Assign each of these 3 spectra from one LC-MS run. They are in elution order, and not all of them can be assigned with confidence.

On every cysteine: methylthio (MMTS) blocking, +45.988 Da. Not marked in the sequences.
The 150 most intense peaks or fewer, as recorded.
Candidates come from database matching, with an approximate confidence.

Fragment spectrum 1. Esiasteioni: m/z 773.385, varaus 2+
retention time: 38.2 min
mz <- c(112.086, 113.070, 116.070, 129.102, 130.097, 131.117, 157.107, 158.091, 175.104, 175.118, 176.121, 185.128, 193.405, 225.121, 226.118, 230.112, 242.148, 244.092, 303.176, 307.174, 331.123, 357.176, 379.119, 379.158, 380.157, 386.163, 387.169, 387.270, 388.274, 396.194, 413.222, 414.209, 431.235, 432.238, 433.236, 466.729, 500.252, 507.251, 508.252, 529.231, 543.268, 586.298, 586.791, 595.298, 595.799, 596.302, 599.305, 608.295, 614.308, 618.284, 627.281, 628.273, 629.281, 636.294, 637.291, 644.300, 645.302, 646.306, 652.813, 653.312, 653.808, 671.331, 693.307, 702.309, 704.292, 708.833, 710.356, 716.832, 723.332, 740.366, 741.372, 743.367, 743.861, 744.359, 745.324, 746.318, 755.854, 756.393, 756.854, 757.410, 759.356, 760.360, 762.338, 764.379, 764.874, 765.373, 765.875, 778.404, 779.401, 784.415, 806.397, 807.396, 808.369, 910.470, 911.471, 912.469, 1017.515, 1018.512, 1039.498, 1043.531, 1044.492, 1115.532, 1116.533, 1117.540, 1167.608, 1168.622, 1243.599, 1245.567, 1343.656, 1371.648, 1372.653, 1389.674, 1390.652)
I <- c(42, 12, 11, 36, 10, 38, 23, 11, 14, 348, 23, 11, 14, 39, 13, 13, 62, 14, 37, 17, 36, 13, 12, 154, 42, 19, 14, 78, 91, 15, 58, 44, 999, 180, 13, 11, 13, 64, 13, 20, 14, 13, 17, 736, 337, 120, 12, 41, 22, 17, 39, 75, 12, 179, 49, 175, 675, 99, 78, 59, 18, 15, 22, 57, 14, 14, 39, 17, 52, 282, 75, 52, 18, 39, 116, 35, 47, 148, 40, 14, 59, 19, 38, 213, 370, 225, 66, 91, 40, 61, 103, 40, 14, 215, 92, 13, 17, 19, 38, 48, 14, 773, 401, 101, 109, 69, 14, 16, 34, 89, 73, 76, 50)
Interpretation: none found

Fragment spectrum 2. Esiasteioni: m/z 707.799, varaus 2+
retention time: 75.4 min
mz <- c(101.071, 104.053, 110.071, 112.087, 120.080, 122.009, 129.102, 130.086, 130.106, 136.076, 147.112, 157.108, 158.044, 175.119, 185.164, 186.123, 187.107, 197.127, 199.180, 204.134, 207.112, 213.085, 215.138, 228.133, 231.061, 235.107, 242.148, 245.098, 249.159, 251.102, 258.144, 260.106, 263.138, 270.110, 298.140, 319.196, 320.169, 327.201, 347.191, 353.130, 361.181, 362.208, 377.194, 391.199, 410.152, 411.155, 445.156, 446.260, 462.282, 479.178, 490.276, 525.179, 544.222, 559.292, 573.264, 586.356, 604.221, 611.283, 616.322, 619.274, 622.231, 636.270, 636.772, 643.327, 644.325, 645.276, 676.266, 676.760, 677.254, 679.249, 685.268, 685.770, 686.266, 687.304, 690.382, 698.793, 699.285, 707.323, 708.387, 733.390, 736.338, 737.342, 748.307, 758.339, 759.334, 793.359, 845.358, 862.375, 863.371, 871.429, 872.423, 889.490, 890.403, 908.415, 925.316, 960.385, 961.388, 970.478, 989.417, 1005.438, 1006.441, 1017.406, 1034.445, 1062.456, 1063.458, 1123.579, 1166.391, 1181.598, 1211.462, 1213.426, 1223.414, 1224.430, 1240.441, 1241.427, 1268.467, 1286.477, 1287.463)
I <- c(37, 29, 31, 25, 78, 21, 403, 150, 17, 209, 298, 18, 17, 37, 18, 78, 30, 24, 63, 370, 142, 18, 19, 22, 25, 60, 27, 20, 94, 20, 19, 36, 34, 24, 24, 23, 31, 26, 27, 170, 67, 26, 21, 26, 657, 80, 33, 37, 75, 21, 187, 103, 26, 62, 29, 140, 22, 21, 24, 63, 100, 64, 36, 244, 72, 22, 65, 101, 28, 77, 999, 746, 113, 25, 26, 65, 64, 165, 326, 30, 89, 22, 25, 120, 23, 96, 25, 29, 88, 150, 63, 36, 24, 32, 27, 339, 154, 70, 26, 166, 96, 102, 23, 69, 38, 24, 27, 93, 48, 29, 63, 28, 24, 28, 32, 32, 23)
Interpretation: unidentified

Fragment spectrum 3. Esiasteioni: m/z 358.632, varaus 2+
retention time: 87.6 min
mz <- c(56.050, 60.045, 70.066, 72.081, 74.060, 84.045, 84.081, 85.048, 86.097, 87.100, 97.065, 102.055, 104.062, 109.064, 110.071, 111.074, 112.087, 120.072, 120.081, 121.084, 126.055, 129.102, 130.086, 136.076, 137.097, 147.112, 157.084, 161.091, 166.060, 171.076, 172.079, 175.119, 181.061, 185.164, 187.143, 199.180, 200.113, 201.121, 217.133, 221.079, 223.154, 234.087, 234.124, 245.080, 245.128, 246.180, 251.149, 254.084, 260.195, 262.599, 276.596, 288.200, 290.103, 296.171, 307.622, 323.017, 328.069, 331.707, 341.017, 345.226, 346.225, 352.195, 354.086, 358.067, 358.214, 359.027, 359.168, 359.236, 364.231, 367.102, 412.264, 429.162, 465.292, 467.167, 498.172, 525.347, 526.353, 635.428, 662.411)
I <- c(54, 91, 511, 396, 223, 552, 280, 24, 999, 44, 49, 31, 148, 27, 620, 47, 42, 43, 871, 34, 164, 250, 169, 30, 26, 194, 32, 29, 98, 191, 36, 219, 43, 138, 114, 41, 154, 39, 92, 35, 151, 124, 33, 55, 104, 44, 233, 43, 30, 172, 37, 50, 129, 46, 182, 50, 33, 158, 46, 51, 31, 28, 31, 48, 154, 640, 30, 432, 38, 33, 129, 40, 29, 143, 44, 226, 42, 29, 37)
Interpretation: none found

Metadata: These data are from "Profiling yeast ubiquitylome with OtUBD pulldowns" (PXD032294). Species sampled: Saccharomyces cerevisiae. Recorded for this sample: material: whole cell lysate, affinity pulldown eluate; medium: YPD; time: mid-exponential phase. The enzyme used for digestion was trypsin. Measurements were performed with Q Exactive as the instrument.